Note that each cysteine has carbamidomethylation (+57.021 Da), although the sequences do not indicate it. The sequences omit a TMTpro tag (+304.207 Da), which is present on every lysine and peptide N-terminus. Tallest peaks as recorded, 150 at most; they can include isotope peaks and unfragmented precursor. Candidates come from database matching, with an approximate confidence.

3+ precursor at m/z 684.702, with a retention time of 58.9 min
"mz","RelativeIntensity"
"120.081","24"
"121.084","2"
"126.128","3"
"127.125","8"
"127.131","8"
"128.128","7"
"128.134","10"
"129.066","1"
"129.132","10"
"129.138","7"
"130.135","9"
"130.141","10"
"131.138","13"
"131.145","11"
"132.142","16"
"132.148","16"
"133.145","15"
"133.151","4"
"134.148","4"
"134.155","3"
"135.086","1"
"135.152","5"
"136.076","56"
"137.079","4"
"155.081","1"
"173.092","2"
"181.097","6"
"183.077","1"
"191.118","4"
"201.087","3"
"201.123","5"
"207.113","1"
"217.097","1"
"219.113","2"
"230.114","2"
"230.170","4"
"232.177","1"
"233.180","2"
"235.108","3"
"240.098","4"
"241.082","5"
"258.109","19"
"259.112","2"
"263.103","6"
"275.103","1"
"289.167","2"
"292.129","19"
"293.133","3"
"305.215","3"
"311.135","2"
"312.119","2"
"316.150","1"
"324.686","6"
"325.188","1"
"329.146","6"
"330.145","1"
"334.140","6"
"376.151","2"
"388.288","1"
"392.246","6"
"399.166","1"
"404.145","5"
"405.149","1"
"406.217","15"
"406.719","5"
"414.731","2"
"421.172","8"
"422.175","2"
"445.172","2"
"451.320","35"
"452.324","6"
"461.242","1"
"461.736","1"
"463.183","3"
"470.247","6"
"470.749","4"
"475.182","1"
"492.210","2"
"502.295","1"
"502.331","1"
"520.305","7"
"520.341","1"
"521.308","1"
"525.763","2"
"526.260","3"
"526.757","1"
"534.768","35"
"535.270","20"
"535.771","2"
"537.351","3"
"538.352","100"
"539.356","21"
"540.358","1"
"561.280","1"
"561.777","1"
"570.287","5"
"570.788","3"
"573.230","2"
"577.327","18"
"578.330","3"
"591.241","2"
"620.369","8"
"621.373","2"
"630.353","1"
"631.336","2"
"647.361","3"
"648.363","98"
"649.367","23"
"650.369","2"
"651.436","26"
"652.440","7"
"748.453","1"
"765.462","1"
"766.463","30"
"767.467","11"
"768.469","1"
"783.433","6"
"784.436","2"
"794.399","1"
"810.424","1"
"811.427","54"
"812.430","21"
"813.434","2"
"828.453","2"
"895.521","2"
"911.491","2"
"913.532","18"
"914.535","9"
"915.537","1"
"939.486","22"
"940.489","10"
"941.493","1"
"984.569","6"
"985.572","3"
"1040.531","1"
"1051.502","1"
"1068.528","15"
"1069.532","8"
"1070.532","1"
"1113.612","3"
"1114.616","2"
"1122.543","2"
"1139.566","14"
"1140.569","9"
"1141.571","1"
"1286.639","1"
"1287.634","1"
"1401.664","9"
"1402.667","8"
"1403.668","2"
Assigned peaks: y1+ +K (451.32), y2+ +S (538.35), y3+ +I (651.44), y4+ +D (766.46), y5+ +F (913.53), y6+ +A (984.57), y7+ +E (1113.61), b1+ +S (392.25), b2+ +Q (520.31), b3+ +G (577.33), b4+ +A (648.36), b5+ +Y (811.43), b6+ +Q (939.49), b7+ +E (1068.53), b8+ +A (1139.57), b9+ +F (1286.64), b10+ +D (1401.66), y2-H2O+ (520.34), y4-H2O+ (748.45), y5-H2O+ (895.52), b2-H2O+ (502.30), b4-H2O+ (630.35), b4-NH3+ (631.34), b5-NH3+ (794.40), b7-NH3+ (1051.50), b8-NH3+ (1122.54), a4+ (620.37), a5+ (783.43), a6+ (911.49), a7+ (1040.53), int GA (129.07), int EA-CO (173.09), int EA-H2O (183.08), int AF-CO (191.12), int EA (201.09), int IS (201.12), int AY-CO (207.11), int AF (219.11), int QE-CO (230.11), int AY (235.11), int QE-H2O (240.10), int QE (258.11), int FD (263.10), int YQ (292.13), int QEA-H2O (311.14), int DIS (316.15), int QEA (329.15), int AFD (334.14), int YQE (421.17), int EAFD (463.18), int AYQE (492.21), F immonium (120.08), Y immonium (136.08), intact tag (305.22), reporter (126.13), reporter (127.13), reporter (127.13), reporter (128.13), reporter (128.13), reporter (129.13), reporter (129.14), reporter (130.14), reporter (130.14), reporter (131.14), reporter (131.15), reporter (132.14), reporter (132.15), reporter (133.15), reporter (133.15), reporter (134.15), reporter (134.16), reporter (135.15), F immonium isotope (121.08), Y immonium isotope (137.08), int QE isotope (259.11), int YQ isotope (293.13), int YQE isotope (422.18), y1+ isotope (452.32), b2+ isotope (521.31), y2+ isotope (539.36), y2+ 2nd isotope (540.36), b3+ isotope (578.33), a4+ isotope (621.37), b4+ isotope (649.37), b4+ 2nd isotope (650.37), y3+ isotope (652.44), y4+ isotope (767.47), y4+ 2nd isotope (768.47), a5+ isotope (784.44), b5+ isotope (812.43), b5+ 2nd isotope (813.43), y5+ isotope (914.54), y5+ 2nd isotope (915.54), b6+ isotope (940.49), b6+ 2nd isotope (941.49), y6+ isotope (985.57), b7+ isotope (1069.53), b7+ 2nd isotope (1070.53), y7+ isotope (1114.62), b8+ isotope (1140.57), b8+ 2nd isotope (1141.57), b9+ isotope (1287.63), b10+ isotope (1402.67), b10+ 2nd isotope (1403.67)
Likeliest peptide: SQGAYQEAFDISK - almost certain
Mods: only the fixed ones
Molecular formula: C79[13C]14H144N18[15N]4O29
Monoisotopic mass: 2051.0821 Da
Matched intensity: 85%
Cleavages seen: 12 of 12
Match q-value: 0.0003
Measured neutral mass: 2051.084 Da
Residues the ladder does not order: none

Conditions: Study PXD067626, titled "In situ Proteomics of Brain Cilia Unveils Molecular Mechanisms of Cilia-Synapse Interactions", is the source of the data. In terms of species, the sample is from Mus musculus. Experimental condition: extract: streptavidin-enriched biotinylated proteins; fraction: fraction 5. The peptides come from proteins digested with trypsin. Fragmentation method: HCD.